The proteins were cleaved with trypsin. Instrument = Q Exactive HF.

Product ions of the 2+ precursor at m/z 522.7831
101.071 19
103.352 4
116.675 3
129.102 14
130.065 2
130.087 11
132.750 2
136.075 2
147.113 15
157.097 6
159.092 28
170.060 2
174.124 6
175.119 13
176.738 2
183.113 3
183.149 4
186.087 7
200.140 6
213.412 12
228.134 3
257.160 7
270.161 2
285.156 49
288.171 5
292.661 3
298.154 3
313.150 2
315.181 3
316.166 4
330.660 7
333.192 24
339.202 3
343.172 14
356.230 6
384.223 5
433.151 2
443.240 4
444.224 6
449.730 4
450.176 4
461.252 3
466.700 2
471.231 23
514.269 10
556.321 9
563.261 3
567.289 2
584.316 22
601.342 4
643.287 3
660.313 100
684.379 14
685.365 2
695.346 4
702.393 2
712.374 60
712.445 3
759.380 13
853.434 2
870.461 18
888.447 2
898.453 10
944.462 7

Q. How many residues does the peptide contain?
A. The peptide is 8 residues long.

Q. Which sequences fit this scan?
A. RADQIQWK, 99%

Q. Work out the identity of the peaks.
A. 101.071: imm Q, 129.102: y1-H2O, 130.087: y1-NH3, 147.113: y1, 159.092: imm W, 292.661: b5++, 315.181: a3, 316.166: y2-NH3, 333.192: y2, 343.172: b3, 443.240: y3-H2O, 444.224: y3-NH3, 449.730: b7++, 461.252: y3, 471.231: b4, 514.269: precursor-NH3++, 556.321: y4-H2O, 567.289: b5-NH3, 584.316: b5, 684.379: a6, 685.365: y5-NH3, 695.346: b6-NH3, 702.393: y5, 712.374: b6, 870.461: a7, 898.453: b7

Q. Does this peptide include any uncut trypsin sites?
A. Total missed: 1 (after R1).